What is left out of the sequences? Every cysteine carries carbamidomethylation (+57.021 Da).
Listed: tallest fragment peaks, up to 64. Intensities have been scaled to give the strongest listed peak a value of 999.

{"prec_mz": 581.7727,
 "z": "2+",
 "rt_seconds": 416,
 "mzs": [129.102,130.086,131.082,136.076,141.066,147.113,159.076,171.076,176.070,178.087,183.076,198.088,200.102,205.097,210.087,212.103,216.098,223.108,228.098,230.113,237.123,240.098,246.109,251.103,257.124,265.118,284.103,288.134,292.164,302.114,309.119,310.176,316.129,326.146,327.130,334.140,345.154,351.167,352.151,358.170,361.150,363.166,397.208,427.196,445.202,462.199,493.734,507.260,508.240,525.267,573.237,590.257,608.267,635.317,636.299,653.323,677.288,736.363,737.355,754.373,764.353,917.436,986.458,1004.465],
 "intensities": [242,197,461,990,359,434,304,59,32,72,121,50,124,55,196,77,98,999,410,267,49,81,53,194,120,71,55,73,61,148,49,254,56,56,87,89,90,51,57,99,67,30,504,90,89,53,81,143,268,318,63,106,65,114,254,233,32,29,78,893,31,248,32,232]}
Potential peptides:
#1 GTSYTQQSYK 0.99
Modified residues: none
Elemental formula: C50H75N13O19
Theoretical neutral mass: 1161.5302 Da
Mass error: +0.5 ppm
Intensity explained: 82%
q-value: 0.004
Measured neutral mass: 1161.531 Da
Order not fixed by the main ion series: G1-T2
Fragment ions:
129.102  y1-H2O
130.086  y1-NH3
131.082  a2
136.076  immonium Y
141.066  b2-H2O
147.113  y1
159.076  b2
198.088  internal-QS-H2O
212.103  internal-TQ-H2O
216.098  internal-QS
223.108  internal-SY-CO
228.098  b3-H2O
230.113  internal-TQ
237.123  internal-YT-CO
246.109  b3
251.103  internal-SY
257.124  internal-QQ
265.118  internal-YT
292.164  y2-H2O
310.176  y2
334.140  internal-TSY-H2O
352.151  internal-TSY
358.170  internal-TQQ
397.208  y3
445.202  internal-TQQS
493.734  y8-H2O 2+
507.260  y4-H2O
508.240  y4-NH3
525.267  y4
635.317  y5-H2O
636.299  y5-NH3
653.323  y5
736.363  y6-H2O
754.373  y6
917.436  y7
986.458  y8-H2O
1004.465  y8

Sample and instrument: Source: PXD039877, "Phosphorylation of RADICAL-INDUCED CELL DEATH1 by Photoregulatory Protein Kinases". Organism(s): Arabidopsis thaliana. Sample conditions: material: recombinant GST-RCD1 protein; treatment: in vitro kinase assay with GST-PPK2; extract: TiO2 phosphopeptide enrichment. The proteins were cleaved with trypsin. Setup: Q Exactive HF, HCD.